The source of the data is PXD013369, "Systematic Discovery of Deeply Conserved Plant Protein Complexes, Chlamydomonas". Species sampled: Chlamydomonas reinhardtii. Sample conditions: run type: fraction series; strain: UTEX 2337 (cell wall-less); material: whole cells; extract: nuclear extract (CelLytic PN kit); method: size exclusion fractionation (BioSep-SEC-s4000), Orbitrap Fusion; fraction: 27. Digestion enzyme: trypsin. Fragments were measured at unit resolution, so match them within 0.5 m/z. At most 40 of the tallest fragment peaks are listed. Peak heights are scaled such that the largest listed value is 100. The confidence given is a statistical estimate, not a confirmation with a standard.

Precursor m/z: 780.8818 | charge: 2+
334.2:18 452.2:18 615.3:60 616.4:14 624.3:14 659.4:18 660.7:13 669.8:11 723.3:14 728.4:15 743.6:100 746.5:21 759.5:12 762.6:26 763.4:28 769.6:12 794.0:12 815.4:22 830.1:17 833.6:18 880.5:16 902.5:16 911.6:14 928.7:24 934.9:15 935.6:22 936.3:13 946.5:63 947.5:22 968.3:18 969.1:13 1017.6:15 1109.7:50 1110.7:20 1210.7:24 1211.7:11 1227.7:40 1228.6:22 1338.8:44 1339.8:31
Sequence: AVYPLDSSIYTQFG, 99%
Mods: none
Error: -1.1 ppm
Intensity explained: 59%
Backbone bonds with an ion: 9 of 13
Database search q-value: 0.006
Protein: Uncharacterized protein (CHLRE_02g077850v5, A0A2K3E0A7)
Protein's organism: Chlamydomonas reinhardtii
Neutral mass: 1559.749 Da
Peptide ends: one end was not made by the enzyme
Residues whose order the peaks leave open: A1-Y3, P4-L5, F13-G14
Peak assignments:
334.2 18 b3 or y3-NH3
452.2 18 y4
615.3 60 y5
616.4 14 y5 13C
624.3 14 ?
659.4 18 b6
660.7 13 ?
669.8 11 ?
723.3 14 ?
728.4 15 y6
743.6 100 ?
746.5 21 b7
759.5 12 ?
762.6 26 ?
763.4 28 ?
769.6 12 ?
794.0 12 ?
815.4 22 y7
830.1 17 ?
833.6 18 b8
880.5 16 ?
902.5 16 y8
911.6 14 ?
928.7 24 ?
934.9 15 ?
935.6 22 ?
936.3 13 ?
946.5 63 b9
947.5 22 b9 13C
968.3 18 ?
969.1 13 ?
1017.6 15 y9
1109.7 50 b10
1110.7 20 b10 13C
1210.7 24 b11
1211.7 11 b11 13C
1227.7 40 y11
1228.6 22 y11 13C
1338.8 44 b12
1339.8 31 b12 13C